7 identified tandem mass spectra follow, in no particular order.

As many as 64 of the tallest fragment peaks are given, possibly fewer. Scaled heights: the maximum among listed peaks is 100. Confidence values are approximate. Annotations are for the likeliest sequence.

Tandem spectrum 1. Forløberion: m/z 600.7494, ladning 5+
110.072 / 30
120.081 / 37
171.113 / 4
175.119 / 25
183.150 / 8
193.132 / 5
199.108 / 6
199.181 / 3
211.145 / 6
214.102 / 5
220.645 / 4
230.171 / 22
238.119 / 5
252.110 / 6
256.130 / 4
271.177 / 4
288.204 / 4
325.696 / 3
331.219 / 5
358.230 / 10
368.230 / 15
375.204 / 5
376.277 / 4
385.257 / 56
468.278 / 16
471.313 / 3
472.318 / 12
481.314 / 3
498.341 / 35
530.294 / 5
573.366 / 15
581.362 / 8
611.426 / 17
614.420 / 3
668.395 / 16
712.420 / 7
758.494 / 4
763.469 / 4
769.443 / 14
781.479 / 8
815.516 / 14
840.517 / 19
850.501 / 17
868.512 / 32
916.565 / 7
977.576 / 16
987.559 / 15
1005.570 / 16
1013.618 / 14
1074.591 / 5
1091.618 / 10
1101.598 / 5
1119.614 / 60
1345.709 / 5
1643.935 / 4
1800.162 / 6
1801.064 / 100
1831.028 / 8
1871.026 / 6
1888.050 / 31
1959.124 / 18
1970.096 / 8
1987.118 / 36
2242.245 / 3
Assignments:
175.119 → y1 +R
288.204 → y2 +I
385.257 → y3 +P
193.132 → y3 2+
498.341 → y4 +L
611.426 → y5 +I
758.494 → y6 +F
815.516 → y7 +G
916.565 → y8 +T
1013.618 → y9 +P
331.219 → b1 +[+229.1629]-T
468.278 → b2 +H
581.362 → b3 +L
668.395 → b4 +S
781.479 → b5 +L
868.512 → b6 +S
1005.570 → b7 +H
1119.614 → b8 +N
1345.709 → b10 +PE
1831.028 → b12 +QK[+229.1629]
1888.050 → b13 +G
1987.118 → b14 +V
2242.245 → b17 +PTG
271.177 → y2-NH3
368.230 → y3-NH3
481.314 → y4-NH3
325.696 → b4-H2O 2+
763.469 → b5-H2O
850.501 → b6-H2O
987.559 → b7-H2O
1101.598 → b8-H2O
1871.026 → b13-NH3
1970.096 → b14-NH3
840.517 → a6
977.576 → a7
1091.618 → a8
1959.124 → a14
171.113 → int(PT-CO)
183.150 → int(LP-CO)
199.108 → int(PT)
211.145 → int(LP)
238.119 → int(PTG-H2O)
252.110 → int(HN)
256.130 → int(PTG)
712.420 → int(PEQK[+229.1629])
769.443 → int(PEQK[+229.1629]G)
110.072 → imm. H
120.081 → imm. F
230.171 → intact tag
Shortlist:
1. [+229.1629]-THLSLSHNPEQK[+229.1629]GVPTGFILPIR, 99%
PTMs: a TMT 6/10/11-plex tag on the N-terminus and a TMT 6/10/11-plex tag on K12
Mass error: -0.5 ppm
Protein's organism: Homo sapiens

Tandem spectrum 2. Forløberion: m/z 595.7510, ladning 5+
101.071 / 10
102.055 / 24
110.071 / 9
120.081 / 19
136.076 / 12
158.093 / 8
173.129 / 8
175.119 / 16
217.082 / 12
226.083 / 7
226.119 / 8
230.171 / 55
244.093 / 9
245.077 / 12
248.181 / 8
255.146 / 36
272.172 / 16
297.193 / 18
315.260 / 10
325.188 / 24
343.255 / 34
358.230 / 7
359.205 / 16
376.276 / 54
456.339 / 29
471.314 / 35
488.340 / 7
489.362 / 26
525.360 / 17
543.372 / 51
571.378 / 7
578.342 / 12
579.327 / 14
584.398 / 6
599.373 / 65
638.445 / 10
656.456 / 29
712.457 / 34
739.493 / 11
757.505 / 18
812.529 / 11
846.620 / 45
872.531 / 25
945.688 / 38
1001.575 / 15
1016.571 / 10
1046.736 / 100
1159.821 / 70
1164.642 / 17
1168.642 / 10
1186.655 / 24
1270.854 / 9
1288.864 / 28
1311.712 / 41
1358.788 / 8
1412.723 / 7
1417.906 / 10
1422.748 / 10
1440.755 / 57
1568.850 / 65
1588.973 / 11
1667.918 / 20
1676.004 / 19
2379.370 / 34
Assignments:
376.276 → y1 +K[+229.1629]
489.362 → y2 +I
846.620 → y3 +K[+229.1629]
945.688 → y4 +V
1046.736 → y5 +T
1159.821 → y6 +L
1288.864 → y7 +E
1417.906 → y8 +E
1588.973 → y10 +GN
1676.004 → y11 +S
343.255 → b1 +[+229.1629]-L
456.339 → b2 +I
543.372 → b3 +S
656.456 → b4 +L
757.505 → b5 +T
872.531 → b6 +D
1001.575 → b7 +E
1186.655 → b9 +NA
1270.854 → y7-H2O
525.360 → b3-H2O
638.445 → b4-H2O
739.493 → b5-H2O
1168.642 → b9-H2O
315.260 → a1
217.082 → int(TD)
226.083 → int(EN-H2O)
244.093 → int(EN)
245.077 → int(DE)
102.055 → imm. E
230.171 → intact tag
Shortlist:
1. [+229.1629]-LISLTDENALSGNEELTVK[+229.1629]IK[+229.1629], 99%
PTMs: a TMT 6/10/11-plex tag on the N-terminus, a TMT 6/10/11-plex tag on K19 and a TMT 6/10/11-plex tag on K21
Mass error: -0.7 ppm
Protein's organism: Homo sapiens

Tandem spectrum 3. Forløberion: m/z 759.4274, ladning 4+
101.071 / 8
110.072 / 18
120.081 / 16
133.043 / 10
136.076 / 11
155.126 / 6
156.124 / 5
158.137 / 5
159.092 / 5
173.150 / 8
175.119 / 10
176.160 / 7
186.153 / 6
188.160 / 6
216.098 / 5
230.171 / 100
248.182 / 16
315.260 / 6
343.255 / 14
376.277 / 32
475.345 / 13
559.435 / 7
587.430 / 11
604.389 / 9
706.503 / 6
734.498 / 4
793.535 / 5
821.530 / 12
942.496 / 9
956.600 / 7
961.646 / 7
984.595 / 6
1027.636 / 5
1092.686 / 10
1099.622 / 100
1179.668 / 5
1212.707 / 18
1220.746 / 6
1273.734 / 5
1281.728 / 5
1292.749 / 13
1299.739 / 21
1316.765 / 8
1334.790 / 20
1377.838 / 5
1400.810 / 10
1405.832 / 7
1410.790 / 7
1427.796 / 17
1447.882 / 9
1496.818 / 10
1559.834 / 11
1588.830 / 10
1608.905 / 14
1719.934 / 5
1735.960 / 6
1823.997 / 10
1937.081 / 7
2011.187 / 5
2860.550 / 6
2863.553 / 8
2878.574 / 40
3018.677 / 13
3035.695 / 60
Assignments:
376.277 → y1 +K[+229.1629]
475.345 → y2 +V
604.389 → y3 +E
961.646 → y4 +K[+229.1629]
1092.686 → y5 +M
1220.746 → y6 +Q
1334.790 → y7 +N
1447.882 → y8 +I
1735.960 → y10 +QC[+57.0215]
587.430 → b1 +[+229.1629]-K[+229.1629]
734.498 → b2 +F
821.530 → b3 +S
984.595 → b4 +Y
1099.622 → b5 +D
1212.707 → b6 +L
1299.739 → b7 +S
1427.796 → b8 +Q
1281.728 → b7-H2O
559.435 → a1
706.503 → a2
793.535 → a3
956.600 → a4
216.098 → int(SQ)
101.071 → imm. Q
120.081 → imm. F
133.043 → imm. C(cam)
136.076 → imm. Y
230.171 → intact tag
Shortlist:
1. [+229.1629]-K[+229.1629]FSYDLSQC[+57.0215]INQMK[+229.1629]EVK[+229.1629], 99%
PTMs: a TMT 6/10/11-plex tag on the N-terminus, a TMT 6/10/11-plex tag on K1, carbamidomethylation on C9, a TMT 6/10/11-plex tag on K14 and a TMT 6/10/11-plex tag on K17
Mass error: +0.1 ppm
Protein's organism: Homo sapiens

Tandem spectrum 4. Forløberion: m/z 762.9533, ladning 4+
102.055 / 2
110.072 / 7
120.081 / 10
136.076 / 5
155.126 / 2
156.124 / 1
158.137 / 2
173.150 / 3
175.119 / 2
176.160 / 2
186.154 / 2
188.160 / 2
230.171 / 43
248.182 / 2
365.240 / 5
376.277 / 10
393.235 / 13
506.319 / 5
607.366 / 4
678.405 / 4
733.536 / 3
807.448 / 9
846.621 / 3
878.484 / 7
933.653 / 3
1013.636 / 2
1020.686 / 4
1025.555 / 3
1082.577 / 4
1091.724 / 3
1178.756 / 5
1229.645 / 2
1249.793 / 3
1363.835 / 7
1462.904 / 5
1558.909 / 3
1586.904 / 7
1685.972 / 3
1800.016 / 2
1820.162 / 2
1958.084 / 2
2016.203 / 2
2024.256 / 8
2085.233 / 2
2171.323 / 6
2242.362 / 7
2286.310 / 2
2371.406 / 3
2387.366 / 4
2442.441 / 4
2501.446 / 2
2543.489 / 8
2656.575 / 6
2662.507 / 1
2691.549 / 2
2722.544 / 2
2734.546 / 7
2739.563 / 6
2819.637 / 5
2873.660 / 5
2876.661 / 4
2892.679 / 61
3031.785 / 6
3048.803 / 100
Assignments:
376.277 → y1 +K[+229.1629]
733.536 → y2 +K[+229.1629]
846.621 → y3 +L
933.653 → y4 +S
1020.686 → y5 +S
1091.724 → y6 +A
1178.756 → y7 +S
1249.793 → y8 +A
1363.835 → y9 +N
1462.904 → y10 +V
1820.162 → y11 +K[+229.1629]
2024.256 → y13 +GF
2171.323 → y14 +F
2242.362 → y15 +A
2371.406 → y16 +E
2442.441 → y17 +A
2543.489 → y18 +T
2656.575 → y19 +L
393.235 → b1 +[+229.1629]-Y
506.319 → b2 +L
607.366 → b3 +T
678.405 → b4 +A
807.448 → b5 +E
878.484 → b6 +A
1025.555 → b7 +F
1082.577 → b8 +G
1229.645 → b9 +F
1586.904 → b10 +K[+229.1629]
1685.972 → b11 +V
1800.016 → b12 +N
1958.084 → b14 +AS
365.240 → a1
1558.909 → a10
3048.803 → parent
102.055 → imm. E
120.081 → imm. F
136.076 → imm. Y
230.171 → intact tag
Shortlist:
1. [+229.1629]-YLTAEAFGFK[+229.1629]VNASASSLK[+229.1629]K[+229.1629], 99%
PTMs: a TMT 6/10/11-plex tag on the N-terminus, a TMT 6/10/11-plex tag on K10, a TMT 6/10/11-plex tag on K19 and a TMT 6/10/11-plex tag on K20
Mass error: +0.3 ppm
Protein's organism: Homo sapiens

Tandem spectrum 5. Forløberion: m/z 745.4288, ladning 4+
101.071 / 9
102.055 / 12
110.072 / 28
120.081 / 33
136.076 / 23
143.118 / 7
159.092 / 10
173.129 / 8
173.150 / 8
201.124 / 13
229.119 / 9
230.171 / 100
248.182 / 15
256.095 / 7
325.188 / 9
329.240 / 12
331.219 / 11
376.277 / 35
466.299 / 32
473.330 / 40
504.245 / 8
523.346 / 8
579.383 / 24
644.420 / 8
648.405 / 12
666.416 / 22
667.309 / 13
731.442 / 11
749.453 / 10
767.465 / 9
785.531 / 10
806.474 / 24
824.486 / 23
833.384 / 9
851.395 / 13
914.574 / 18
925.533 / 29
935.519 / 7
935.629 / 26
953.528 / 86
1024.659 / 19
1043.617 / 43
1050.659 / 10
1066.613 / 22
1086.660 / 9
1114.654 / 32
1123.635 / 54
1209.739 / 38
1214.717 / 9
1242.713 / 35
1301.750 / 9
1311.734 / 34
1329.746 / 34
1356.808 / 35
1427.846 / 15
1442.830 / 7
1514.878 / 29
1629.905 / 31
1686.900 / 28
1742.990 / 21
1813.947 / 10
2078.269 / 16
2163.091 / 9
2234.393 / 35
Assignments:
376.277 → y1 +K[+229.1629]
523.346 → y2 +F
1024.659 → y5 +SGK[+229.1629]
1209.739 → y7 +GQ
1356.808 → y8 +F
1427.846 → y9 +A
1514.878 → y10 +S
1629.905 → y11 +D
1742.990 → y12 +I
329.240 → b1 +[+229.1629]-V
466.299 → b2 +H
579.383 → b3 +L
666.416 → b4 +S
767.465 → b5 +T
824.486 → b6 +G
953.528 → b7 +E
1066.613 → b8 +L
1123.635 → b9 +G
648.405 → b4-H2O
749.453 → b5-H2O
806.474 → b6-H2O
935.519 → b7-H2O
925.533 → a7
173.129 → int(LS-CO)
201.124 → int(LS)
229.119 → int(ID)
101.071 → imm. Q
102.055 → imm. E
110.072 → imm. H
120.081 → imm. F
230.171 → intact tag
Shortlist:
1. [+229.1629]-VHLSTGELGIIDSAFGQSGK[+229.1629]FK[+229.1629], 99%
PTMs: a TMT 6/10/11-plex tag on the N-terminus, a TMT 6/10/11-plex tag on K20 and a TMT 6/10/11-plex tag on K22
Mass error: +0.5 ppm
Protein's organism: Homo sapiens

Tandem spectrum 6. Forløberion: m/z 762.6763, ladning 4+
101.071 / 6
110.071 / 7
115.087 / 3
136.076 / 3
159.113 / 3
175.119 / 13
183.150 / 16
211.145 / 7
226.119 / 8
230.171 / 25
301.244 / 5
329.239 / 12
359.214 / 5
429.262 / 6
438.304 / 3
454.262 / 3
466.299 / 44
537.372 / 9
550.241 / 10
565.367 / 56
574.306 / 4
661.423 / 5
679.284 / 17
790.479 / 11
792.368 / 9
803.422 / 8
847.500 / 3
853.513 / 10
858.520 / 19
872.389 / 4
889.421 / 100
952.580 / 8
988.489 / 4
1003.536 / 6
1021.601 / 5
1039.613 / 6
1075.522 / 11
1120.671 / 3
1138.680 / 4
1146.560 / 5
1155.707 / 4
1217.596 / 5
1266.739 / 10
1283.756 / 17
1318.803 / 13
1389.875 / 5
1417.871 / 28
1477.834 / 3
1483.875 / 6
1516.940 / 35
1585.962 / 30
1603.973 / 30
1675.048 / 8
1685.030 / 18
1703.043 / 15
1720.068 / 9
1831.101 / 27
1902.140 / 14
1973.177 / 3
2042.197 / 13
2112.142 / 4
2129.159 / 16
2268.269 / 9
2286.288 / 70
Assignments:
175.119 → y1 +R
550.241 → y4 +C[+57.0215]SQ
679.284 → y5 +E
792.368 → y6 +I
889.421 → y7 +P
988.489 → y8 +V
1075.522 → y9 +S
1146.560 → y10 +A
1217.596 → y11 +A
329.239 → b1 +[+229.1629]-V
466.299 → b2 +H
565.367 → b3 +V
790.479 → b5 +PQ
847.500 → b6 +G
1318.803 → b9 +GGK[+229.1629]
1417.871 → b10 +V
1516.940 → b11 +V
1603.973 → b12 +S
1703.043 → b13 +V
1831.101 → b14 +Q
1902.140 → b15 +A
1973.177 → b16 +A
872.389 → y7-NH3
1585.962 → b12-H2O
1685.030 → b13-H2O
2042.197 → b17-H2O
1021.601 → b17-H2O 2+
301.244 → a1
438.304 → a2
537.372 → a3
1389.875 → a10
1675.048 → a13
183.150 → int(PI-CO)
211.145 → int(PI)
226.119 → int(PQ)
101.071 → imm. Q
110.071 → imm. H
230.171 → intact tag
Shortlist:
1. [+229.1629]-VHVPQGGGK[+229.1629]VVSVQAASVPIEC[+57.0215]SQR, 99%
PTMs: a TMT 6/10/11-plex tag on the N-terminus, a TMT 6/10/11-plex tag on K9 and carbamidomethylation on C22
Mass error: +0.3 ppm
Protein's organism: Homo sapiens

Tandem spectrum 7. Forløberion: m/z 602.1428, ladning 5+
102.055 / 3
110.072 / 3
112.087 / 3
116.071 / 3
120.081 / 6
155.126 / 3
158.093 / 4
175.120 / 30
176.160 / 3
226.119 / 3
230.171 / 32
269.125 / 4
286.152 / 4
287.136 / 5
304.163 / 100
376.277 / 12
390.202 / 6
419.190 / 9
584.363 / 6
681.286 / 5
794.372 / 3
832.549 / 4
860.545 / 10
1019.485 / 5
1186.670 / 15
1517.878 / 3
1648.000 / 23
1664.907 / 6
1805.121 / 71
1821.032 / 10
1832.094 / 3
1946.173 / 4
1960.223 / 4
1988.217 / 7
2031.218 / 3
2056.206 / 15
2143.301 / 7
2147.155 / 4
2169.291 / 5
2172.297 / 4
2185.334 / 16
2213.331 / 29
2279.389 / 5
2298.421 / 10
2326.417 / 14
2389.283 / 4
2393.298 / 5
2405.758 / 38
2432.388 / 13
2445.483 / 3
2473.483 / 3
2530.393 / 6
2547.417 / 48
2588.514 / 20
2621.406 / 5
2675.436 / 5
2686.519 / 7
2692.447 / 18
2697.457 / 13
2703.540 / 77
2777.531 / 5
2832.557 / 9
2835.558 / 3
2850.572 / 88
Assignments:
175.120 → y1 +R
304.163 → y2 +E
419.190 → y3 +D
681.286 → y5 +FD
794.372 → y6 +I
1019.485 → y8 +PQ
1821.032 → y11 +K[+229.1629]K[+229.1629]S
2147.155 → y14 +PND
390.202 → b1 +[+229.1629]-C[+57.0215]
860.545 → b3 +IK[+229.1629]
1186.670 → b6 +PND
1988.217 → b9 +K[+229.1629]K[+229.1629]S
2213.331 → b11 +PQ
2326.417 → b12 +I
2473.483 → b13 +F
2588.514 → b14 +D
2703.540 → b15 +D
158.093 → y1-NH3
286.152 → y2-H2O
287.136 → y2-NH3
2686.519 → b15-NH3
832.549 → a3
1960.223 → a9
2185.334 → a11
2298.421 → a12
2445.483 → a13
226.119 → int(PQ)
102.055 → imm. E
112.087 → imm. R-NH3
120.081 → imm. F
230.171 → intact tag
Shortlist:
1. [+229.1629]-C[+57.0215]IK[+229.1629]PNDK[+229.1629]K[+229.1629]SPQIFDDER, 99%
PTMs: a TMT 6/10/11-plex tag on the N-terminus, carbamidomethylation on C1, a TMT 6/10/11-plex tag on K3, a TMT 6/10/11-plex tag on K7 and a TMT 6/10/11-plex tag on K8
Mass error: -0.1 ppm
Protein's organism: Homo sapiens

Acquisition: The sample under study is from Homo sapiens. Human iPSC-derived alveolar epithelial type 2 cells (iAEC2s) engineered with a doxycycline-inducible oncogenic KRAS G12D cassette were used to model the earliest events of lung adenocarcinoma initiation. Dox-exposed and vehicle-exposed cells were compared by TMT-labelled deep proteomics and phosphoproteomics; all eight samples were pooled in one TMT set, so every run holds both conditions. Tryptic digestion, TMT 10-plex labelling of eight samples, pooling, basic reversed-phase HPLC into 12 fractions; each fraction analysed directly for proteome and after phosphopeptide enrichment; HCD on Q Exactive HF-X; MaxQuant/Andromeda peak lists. The proteins underwent trypsin digestion. The data come from Q Exactive HF-X. Fragment peaks have been charge-reduced to 1+ wherever their charge could be determined.